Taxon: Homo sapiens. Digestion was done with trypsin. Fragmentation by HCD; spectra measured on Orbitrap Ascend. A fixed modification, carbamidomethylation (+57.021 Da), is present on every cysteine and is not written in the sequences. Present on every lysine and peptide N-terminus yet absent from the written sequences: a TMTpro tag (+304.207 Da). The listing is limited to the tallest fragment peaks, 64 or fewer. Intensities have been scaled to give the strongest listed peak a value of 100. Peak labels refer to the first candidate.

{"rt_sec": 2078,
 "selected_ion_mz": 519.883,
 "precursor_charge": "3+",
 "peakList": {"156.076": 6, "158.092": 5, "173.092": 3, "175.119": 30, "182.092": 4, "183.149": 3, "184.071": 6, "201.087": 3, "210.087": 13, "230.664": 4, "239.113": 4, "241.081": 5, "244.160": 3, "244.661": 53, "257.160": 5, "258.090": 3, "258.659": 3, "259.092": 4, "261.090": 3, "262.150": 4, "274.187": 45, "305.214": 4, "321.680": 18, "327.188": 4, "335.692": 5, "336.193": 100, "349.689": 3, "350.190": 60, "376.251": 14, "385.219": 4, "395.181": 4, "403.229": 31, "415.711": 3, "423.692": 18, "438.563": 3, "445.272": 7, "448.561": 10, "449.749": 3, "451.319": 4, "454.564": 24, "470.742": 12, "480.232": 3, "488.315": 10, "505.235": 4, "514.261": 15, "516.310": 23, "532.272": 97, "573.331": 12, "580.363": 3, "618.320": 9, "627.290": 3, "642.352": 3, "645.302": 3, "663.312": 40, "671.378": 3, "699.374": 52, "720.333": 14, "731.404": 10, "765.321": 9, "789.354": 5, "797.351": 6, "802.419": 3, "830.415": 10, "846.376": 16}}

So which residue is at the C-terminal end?
Arginine, R.

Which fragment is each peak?
  175.119 y(1)
  274.187 y(2)
  403.229 y(3)
  532.272 y(4)
  663.312 y(5)
  720.333 y(6)
  376.251 b(1)
  158.092 y(1)-NH3
  257.160 y(2)-NH3
  385.219 y(3)-H2O
  514.261 y(4)-H2O
  645.302 y(5)-H2O
  789.354 y(7)-H3PO4
  395.181 y(7)-H3PO4++
  846.376 y(8)-H3PO4
  423.692 y(8)-H3PO4++
  445.272 b(2)-H3PO4
  516.310 b(3)-H3PO4
  573.331 b(4)-H3PO4
  797.351 b(6)-H3PO4
  241.081 EE-H2O internal
  259.092 EE internal
  261.090 ME internal
  305.214 whole tag

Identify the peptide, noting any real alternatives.
AS[+79.9663]AGS[+79.9663]GMEEVR (prob. 99%)